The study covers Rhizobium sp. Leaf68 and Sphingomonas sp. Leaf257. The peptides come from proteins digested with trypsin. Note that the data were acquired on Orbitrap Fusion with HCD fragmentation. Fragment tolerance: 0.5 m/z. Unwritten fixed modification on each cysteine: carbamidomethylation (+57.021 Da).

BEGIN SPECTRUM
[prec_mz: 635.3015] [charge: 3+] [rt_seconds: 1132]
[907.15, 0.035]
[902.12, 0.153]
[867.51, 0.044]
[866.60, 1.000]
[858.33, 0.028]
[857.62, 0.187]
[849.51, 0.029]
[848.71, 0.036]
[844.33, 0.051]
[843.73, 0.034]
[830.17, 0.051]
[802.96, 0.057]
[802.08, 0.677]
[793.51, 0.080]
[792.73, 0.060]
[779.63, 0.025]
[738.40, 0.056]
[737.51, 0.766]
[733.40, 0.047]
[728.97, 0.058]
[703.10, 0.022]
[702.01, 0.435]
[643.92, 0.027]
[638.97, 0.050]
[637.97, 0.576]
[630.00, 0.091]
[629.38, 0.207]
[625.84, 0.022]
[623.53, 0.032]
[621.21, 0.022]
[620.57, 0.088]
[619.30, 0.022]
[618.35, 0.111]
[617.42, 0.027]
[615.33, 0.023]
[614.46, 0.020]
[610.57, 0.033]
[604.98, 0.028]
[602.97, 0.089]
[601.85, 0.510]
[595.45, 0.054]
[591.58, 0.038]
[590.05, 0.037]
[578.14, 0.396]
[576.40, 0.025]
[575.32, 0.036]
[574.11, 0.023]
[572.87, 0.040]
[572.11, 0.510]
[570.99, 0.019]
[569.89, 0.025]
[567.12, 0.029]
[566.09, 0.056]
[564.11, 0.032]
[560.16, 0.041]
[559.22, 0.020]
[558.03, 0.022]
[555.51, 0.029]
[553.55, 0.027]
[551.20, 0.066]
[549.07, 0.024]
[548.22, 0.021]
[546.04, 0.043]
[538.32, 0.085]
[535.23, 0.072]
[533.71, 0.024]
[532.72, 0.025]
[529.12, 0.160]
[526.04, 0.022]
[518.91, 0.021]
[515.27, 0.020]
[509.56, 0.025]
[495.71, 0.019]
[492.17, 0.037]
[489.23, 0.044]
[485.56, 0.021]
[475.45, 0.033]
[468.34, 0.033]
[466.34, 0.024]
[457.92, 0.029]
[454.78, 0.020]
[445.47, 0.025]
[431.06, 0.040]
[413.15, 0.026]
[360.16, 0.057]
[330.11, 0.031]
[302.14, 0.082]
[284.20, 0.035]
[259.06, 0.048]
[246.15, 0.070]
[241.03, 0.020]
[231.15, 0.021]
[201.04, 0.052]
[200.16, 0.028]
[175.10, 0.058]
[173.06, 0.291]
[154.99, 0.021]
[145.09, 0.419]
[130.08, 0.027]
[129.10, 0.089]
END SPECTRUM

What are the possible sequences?
* TAEEAKAQWRDEENAR [near certain, 99%]

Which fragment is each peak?
145.09 (a2), 173.06 (b2), 175.10 (y1), 246.15 (y2), 302.14 (b3), 360.16 (y3), 413.15 (b4-18), 489.23 (y4), 529.12 (y13-18^3 or y8-18^2), 538.32 (y8^2), 578.14 (y14^3), 601.85 (y15^3), 618.35 (y5), 619.30 (y5 iso1), 637.97 (y10^2), 702.01 (y11^2), 733.40 (y6), 737.51 (y12^2), 802.08 (y13^2), 857.62 (y14-18^2), 866.60 (y14^2), 902.12 (y15^2)